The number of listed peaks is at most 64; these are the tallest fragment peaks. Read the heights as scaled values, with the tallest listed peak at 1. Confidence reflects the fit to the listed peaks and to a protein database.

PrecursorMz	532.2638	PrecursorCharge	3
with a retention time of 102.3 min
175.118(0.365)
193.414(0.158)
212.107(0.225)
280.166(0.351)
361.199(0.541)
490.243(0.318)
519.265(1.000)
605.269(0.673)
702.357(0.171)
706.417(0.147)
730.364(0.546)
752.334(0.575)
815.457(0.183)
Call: RTGFGPNLFDEWR [near certain, 99%]
Modifications: none
Calculated monoisotopic mass: 1593.7688 Da
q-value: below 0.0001
Neutral mass: 1593.770 Da
Peak identities: y1 175.118; y2 361.199; y3 490.243; b5 519.265; y4 605.269; b7 730.364; y5 752.334

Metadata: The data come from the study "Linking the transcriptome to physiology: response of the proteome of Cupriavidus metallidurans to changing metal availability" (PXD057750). Derived from Cupriavidus metallidurans CH34. Conditions of this sample: medium: Tris-buffered mineral salt medium with sodium gluconate. Digested with trypsin. Acquisition: HCD on Orbitrap Exploris 480.